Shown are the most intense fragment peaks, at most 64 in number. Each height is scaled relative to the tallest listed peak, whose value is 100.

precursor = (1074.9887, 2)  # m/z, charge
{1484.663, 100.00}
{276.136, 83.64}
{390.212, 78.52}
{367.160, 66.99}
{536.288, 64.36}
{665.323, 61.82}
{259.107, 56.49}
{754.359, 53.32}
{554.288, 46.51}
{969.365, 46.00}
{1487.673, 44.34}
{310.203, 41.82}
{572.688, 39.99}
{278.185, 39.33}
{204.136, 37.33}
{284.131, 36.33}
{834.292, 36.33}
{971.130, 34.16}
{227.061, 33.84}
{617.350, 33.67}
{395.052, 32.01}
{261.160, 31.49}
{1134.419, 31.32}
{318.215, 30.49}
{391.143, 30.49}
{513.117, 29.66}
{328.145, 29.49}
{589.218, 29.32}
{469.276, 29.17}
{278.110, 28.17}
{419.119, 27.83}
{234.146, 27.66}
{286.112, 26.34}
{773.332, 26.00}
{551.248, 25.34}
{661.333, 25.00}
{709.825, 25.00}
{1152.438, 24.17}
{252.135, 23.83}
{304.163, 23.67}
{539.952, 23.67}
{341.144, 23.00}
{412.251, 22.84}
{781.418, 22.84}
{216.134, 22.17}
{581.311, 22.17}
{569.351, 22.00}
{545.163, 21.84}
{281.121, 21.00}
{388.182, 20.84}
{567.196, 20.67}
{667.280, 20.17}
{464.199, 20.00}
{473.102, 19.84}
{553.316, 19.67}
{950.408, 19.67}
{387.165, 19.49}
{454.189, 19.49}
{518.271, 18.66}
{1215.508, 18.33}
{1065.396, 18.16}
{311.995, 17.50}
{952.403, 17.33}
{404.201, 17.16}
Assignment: LFQFEPPGTESYSMDSVSK (uncertain)
Measured neutral mass: 2147.963 Da
Assigned peaks:
* 1484.663 = y14
* 536.288 = b4
* 665.323 = b5
* 261.160 = b2
* 234.146 = y2
* 216.134 = y2-H2O
* 518.271 = b4-H2O
* 1215.508 = y11-H2O

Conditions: The sample was prepared from Rattus norvegicus. Conditions of this sample: strain: Sprague-Dawley; material: liver tissue. Proteolysis was carried out with trypsin. Tandem mass spectra were obtained on impact II.